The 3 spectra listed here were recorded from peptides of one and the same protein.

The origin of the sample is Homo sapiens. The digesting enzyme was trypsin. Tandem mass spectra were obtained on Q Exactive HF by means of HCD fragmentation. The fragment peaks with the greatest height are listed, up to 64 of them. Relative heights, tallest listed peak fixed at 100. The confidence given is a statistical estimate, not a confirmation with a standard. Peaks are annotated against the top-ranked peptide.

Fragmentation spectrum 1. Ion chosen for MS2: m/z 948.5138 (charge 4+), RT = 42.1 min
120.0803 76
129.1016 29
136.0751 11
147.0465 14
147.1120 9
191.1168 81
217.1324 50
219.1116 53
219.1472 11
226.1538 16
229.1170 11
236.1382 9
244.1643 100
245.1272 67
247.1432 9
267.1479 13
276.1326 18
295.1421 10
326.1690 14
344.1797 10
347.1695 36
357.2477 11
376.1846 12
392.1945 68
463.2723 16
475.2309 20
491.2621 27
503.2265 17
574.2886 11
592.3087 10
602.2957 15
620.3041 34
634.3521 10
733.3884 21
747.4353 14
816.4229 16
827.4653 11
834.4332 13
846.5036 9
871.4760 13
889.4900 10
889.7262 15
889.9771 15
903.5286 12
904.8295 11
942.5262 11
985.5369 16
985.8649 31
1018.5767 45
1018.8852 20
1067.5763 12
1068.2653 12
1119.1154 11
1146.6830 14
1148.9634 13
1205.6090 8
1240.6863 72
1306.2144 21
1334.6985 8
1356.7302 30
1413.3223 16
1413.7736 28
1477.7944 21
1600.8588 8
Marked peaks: 120.0803 (imm F), 129.1016 (y1-H2O), 136.0751 (imm Y), 147.1120 (y1), 191.1168 (a2), 217.1324 (internal PF-CO), 219.1116 (b2), 219.1472 (internal FV-CO), 226.1538 (y2-H2O), 229.1170 (internal VE), 244.1643 (y2), 245.1272 (internal PF), 247.1432 (internal FV), 267.1479 (internal FF-CO), 276.1326 (internal FQ), 295.1421 (internal FF), 326.1690 (internal ELT-H2O), 344.1797 (internal ELT), 347.1695 (b3), 357.2477 (y3), 376.1846 (internal FVE), 392.1945 (internal PFF), 491.2621 (internal PFFV), 620.3041 (internal PFFVE), 634.3521 (y5), 733.3884 (internal PFFVEL), 747.4353 (y6), 827.4653 (y22³⁺), 846.5036 (y7), 904.8295 (y24³⁺), 942.5262 (y25³⁺), 985.5369 (y26³⁺), 985.8649 (y26³⁺ 13C), 1067.5763 (y28³⁺), 1146.6830 (y10), 1148.9634 (y30³⁺), 1240.6863 (y22²⁺), 1306.2144 (y23²⁺), 1356.7302 (y24²⁺), 1477.7944 (y26²⁺), 1600.8588 (y28²⁺)
Peptide: AFQPFFVELTMPYSVIRGEAFTLKATVLNYLPK (confidence 0.99)

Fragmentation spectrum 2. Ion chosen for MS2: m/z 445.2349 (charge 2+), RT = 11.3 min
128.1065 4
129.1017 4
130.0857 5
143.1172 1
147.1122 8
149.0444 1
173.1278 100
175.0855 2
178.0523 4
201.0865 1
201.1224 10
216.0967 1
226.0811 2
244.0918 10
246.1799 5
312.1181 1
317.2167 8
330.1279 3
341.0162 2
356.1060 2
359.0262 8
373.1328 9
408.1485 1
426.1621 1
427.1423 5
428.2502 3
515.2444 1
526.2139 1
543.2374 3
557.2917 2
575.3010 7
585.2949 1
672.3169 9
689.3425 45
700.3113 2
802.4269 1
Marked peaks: 129.1017 (y1-H2O), 130.0857 (y1-NH3), 147.1122 (y1), 173.1278 (a2), 201.0865 (internal EA), 201.1224 (b2), 216.0967 (internal NE-CO), 226.0811 (internal NE-H2O), 244.0918 (internal NE), 246.1799 (y2), 312.1181 (internal EEA-H2O), 317.2167 (y3), 330.1279 (internal EEA), 373.1328 (internal NEE), 428.2502 (y4-H2O), 557.2917 (y5-H2O), 575.3010 (y5), 672.3169 (y6-NH3), 689.3425 (y6), 802.4269 (y7)
Peptide: SLNEEAVK (confidence 0.99)

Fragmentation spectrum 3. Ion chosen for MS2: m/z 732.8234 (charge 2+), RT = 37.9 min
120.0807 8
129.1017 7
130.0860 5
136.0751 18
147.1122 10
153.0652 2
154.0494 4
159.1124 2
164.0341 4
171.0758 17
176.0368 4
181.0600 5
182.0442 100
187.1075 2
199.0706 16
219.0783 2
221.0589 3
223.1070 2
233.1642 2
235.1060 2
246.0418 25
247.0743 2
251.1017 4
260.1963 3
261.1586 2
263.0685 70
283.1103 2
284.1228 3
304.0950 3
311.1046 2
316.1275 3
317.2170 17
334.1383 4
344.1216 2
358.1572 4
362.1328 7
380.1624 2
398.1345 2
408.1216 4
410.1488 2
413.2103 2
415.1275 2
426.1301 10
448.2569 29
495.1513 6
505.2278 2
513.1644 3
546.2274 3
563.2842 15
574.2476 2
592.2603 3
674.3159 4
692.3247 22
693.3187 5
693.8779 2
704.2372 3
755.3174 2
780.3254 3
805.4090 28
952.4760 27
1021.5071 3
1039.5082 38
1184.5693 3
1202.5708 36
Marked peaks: 120.0807 (imm F), 129.1017 (y1-H2O), 130.0860 (y1-NH3), 136.0751 (imm Y), 147.1122 (y1), 199.0706 (b2-CH4SO), 219.0783 (internal DM-CO), 223.1070 (internal YS-CO), 233.1642 (internal FL-CO), 235.1060 (internal SF), 247.0743 (internal DM), 251.1017 (internal YS), 260.1963 (y2), 261.1586 (internal FL), 263.0685 (b2), 283.1103 (internal M(ox)Y-CO), 304.0950 (internal DMG), 311.1046 (internal M(ox)Y), 317.2170 (y3), 358.1572 (internal LED), 362.1328 (b3-CH4SO), 398.1345 (a3), 408.1216 (b3-H2O), 426.1301 (b3), 448.2569 (y4), 495.1513 (b4-H2O), 505.2278 (internal FLED), 513.1644 (b4), 563.2842 (y5), 674.3159 (y6-H2O), 692.3247 (y6), 805.4090 (y7), 952.4760 (y8), 1021.5071 (y9-H2O), 1039.5082 (y9), 1184.5693 (y10-H2O), 1202.5708 (y10)
Peptide: DM(ox)YSFLEDMGLK (confidence 0.99)

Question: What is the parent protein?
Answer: Alpha-2-macroglobulin (A2M, P01023).

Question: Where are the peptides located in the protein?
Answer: DMYSFLEDMGLK (665-676), AFQPFFVELTMPYSVIRGEAFTLKATVLNYLPK (788-820), SLNEEAVK (1169-1176).

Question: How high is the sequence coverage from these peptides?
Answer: The peptides include 53 of the 1474 residues of the protein (4%).